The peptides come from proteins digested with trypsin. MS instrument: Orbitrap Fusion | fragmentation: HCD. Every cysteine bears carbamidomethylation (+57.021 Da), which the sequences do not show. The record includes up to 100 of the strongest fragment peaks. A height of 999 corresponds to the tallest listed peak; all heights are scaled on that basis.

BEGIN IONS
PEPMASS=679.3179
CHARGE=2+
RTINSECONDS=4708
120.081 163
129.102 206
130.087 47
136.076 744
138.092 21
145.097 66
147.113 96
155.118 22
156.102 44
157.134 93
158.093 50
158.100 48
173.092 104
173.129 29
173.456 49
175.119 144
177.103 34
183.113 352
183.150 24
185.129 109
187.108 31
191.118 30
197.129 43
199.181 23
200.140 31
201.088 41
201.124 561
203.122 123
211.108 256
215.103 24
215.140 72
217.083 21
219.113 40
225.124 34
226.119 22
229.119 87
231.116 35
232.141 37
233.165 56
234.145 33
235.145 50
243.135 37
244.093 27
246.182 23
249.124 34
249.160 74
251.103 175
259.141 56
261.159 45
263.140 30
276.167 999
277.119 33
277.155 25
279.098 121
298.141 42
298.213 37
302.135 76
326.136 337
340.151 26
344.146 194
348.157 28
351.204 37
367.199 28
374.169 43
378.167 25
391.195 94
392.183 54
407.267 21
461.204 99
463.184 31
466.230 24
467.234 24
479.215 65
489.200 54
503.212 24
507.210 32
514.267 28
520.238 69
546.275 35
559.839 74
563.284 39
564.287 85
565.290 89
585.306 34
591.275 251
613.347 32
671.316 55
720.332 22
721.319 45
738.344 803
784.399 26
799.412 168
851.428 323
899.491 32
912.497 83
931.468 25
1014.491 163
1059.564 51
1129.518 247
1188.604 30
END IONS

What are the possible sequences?
EVDYIFAEDTR
Estimated confidence: firm, 99%

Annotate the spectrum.
| m/z | ion |
|---|---|
| 276.167 | y2 |
| 738.344 | y6 |
| 136.076 | immonium Y |
| 201.124 | a2 |
| 326.136 | b3-18 |
| 851.428 | y7 |
| 211.108 | b2-18 |
| 591.275 | y5 |
| 1129.518 | y9 |
| 344.146 | b3 |
| 251.103 | DY-28 internal |
| 1014.491 | y8 |
| 120.081 | immonium F |
| 175.119 | y1 |
| 279.098 | DY internal |
| 173.092 | AE-28 internal |
| 391.195 | y3 |
| 229.119 | b2 |
| 249.160 | YI-28 internal |
| 520.238 | y4 |
| 479.215 | a4 |
| 233.165 | IF-28 internal |
| 259.141 | y2-17 |
| 392.183 | DYI internal |
| 489.200 | b4-18 |
| 158.093 | y1-17 |
| 261.159 | IF internal |
| 721.319 | y6-17 |
| 374.169 | y3-17 |
| 201.088 | AE internal |
| 219.113 | FA internal |
| 507.210 | b4 |
| 187.108 | VD-28 internal |
| 463.184 | FAED internal |
| 191.118 | FA-28 internal |
| 348.157 | FAE internal |
| 378.167 | VDY internal |
| 277.155 | YI internal |
| 503.212 | y4-17 |
| 215.103 | VD internal |
| 720.332 | y6-18 |
| 217.083 | DT internal |

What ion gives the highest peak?
The ion at m/z 276.167 is y2, corresponding to the last 2 residues (TR), charge 1+.

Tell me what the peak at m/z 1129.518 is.
Assignment for m/z 1129.518: y9, i.e. the last 9 residues (DYIFAEDTR), charge 1+.

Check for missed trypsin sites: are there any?
Missed cleavages: none.

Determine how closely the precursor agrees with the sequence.
The deviation from the calculated m/z of 679.3172 is +1.1 ppm.